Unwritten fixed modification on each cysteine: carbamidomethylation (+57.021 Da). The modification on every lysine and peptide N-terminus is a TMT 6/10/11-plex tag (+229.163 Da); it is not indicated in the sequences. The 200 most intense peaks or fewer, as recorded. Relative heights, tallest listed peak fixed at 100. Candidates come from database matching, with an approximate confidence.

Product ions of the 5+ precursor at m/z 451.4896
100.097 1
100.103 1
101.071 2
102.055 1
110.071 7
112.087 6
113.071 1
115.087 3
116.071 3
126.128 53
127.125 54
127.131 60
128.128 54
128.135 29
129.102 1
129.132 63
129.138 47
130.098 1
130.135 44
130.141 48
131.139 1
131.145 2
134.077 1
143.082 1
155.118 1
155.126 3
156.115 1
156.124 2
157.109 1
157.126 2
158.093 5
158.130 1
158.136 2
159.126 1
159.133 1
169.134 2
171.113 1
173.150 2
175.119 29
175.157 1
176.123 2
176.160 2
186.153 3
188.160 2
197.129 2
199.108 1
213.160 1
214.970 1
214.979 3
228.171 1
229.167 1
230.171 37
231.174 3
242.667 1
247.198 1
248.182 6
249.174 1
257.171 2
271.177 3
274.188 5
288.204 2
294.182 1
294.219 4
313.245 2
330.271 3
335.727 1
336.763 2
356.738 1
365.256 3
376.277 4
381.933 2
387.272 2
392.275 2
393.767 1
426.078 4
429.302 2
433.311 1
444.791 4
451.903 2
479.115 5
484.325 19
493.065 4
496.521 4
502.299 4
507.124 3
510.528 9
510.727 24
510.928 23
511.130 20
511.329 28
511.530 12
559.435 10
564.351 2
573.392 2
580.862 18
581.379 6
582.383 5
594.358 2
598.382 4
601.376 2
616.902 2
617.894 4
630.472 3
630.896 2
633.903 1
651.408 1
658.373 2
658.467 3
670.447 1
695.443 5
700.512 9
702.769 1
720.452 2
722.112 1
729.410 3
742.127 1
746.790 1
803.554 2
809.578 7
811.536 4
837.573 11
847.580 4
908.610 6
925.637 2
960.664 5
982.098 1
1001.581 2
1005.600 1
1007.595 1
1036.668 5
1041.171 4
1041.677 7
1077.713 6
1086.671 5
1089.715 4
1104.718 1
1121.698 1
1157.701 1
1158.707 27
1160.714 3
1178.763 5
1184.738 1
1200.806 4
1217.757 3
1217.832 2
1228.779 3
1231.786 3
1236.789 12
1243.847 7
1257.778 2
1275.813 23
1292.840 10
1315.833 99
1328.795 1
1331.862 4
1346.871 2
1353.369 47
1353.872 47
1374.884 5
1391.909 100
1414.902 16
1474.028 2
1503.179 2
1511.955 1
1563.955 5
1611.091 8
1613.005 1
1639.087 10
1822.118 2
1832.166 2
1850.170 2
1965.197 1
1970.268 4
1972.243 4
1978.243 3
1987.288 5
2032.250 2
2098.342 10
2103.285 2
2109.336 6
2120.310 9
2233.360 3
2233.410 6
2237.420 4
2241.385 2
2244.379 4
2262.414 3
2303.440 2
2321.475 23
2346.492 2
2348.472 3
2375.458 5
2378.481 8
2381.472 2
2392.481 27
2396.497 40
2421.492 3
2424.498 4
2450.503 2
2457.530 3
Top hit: LKHAQQELKNK 0.90
Mods: only the fixed ones; Calculated mass: 2252.4140 Da; Error: -1.1 ppm; Intensity explained: 34%; Bond coverage: 8 of 10; Source protein: Structural maintenance of chromosomes protein 2 (SMC2, O95347); Protein positions: 423-433; Protein's organism: Homo sapiens; Neutral mass: 2252.412 Da
Interpreted peaks: y1 +K at 376.277; y3 +KN at 847.580; y4 +L at 960.664; y5 +E at 1089.715; y6 +Q at 1217.757; b2 +LK at 700.512; b3 +H at 837.573; b4 +A at 908.610; b5 +Q at 1036.668; y7-NH3 at 1328.795; a3 at 809.578; imm Q at 101.071; imm E at 102.055; imm H at 110.071; whole tag at 230.171; reporter ion at 126.128; reporter ion at 127.125; reporter ion at 127.131; reporter ion at 128.128; reporter ion at 128.135; reporter ion at 129.132; reporter ion at 129.138; reporter ion at 130.135; reporter ion at 130.141; reporter ion at 131.139; reporter ion at 131.145; whole tag M+1 at 231.174

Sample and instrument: The sample was prepared from Homo sapiens. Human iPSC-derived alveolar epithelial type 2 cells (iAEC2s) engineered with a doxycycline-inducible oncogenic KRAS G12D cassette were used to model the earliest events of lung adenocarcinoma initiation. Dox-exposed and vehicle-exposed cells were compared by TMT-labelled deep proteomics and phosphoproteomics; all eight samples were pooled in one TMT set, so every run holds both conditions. The sample: strain: iPSC line with NKX2-1 GFP and SFTPC tdTomato reporters; material: iPSC-derived alveolar epithelial type 2 cells; genotype: doxycycline-inducible KRAS G12D in AAVS1; extract: whole proteome; tmt mix: doxycycline vs vehicle. Enzymatic digestion was performed using trypsin. Spectra were acquired on Q Exactive HF-X. The software merged each recognised isotope cluster into one peak at charge 1.